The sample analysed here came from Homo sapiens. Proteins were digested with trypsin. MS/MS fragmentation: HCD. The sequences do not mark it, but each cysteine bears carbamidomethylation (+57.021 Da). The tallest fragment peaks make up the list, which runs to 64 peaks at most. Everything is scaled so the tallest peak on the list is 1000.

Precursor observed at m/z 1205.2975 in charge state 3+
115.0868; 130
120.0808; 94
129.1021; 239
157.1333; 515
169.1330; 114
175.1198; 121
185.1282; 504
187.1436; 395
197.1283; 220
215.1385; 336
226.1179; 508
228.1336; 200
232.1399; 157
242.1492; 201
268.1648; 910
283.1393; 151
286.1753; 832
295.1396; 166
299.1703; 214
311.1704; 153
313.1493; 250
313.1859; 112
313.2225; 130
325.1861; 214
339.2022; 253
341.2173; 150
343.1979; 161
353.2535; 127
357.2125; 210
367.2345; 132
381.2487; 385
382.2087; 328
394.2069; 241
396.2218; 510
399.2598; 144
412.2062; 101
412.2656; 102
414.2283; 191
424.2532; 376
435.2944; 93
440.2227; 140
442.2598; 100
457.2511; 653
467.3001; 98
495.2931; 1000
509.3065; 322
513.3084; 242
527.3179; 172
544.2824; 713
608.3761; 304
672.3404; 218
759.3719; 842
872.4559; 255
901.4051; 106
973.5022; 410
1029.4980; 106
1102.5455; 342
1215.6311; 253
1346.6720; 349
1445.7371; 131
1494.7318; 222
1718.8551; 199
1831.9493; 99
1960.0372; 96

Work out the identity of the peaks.
y1 +R (175.1198), y2 +G (232.1399), y4 +PQ (457.2511), y5 +S (544.2824), y6 +Q (672.3404), y7 +S (759.3719), y8 +L (872.4559), y9 +T (973.5022), y10 +E (1102.5455), y11 +L (1215.6311), y12 +M (1346.6720), y13 +V (1445.7371), y15 +CL (1718.8551), y16 +I (1831.9493), b2 +AI (185.1282), b3 +T (286.1753), b4 +I (399.2598), b6 +AG (527.3179), y4-NH3 (440.2227), b3-H2O (268.1648), b4-H2O (381.2487), b6-H2O (509.3065), b7-H2O (608.3761), a2 (157.1333), internal-VP-CO (169.1330), internal-IT-CO (187.1436), internal-VP (197.1283), internal-IT (215.1385), internal-PQ (226.1179), internal-AGV (228.1336), internal-QI (242.1492), internal-PQG (283.1393), internal-PQS-H2O (295.1396), internal-PQS (313.1493), internal-VPQ (325.1861), internal-IAGV (341.2173), internal-TIAG (343.1979), internal-GVPQ (382.2087)

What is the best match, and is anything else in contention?
AITIAGVPQSVTECVKQICLVMLETLSQSPQGR
Probability correct: 99%

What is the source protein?
Poly(rC)-binding protein 1 (PCBP1, Q15365), residues 145 to 177.

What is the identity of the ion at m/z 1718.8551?
The signal at m/z 1718.8551 corresponds to y15, namely the last 15 residues (CLVMLETLSQSPQGR), charge 1+.

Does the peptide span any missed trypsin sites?
The sequence shows 1: after K16.

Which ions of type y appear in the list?
y1, y2, y4, y5, y6, y7, y8, y9, y10, y11, y12, y13, y15 and y16.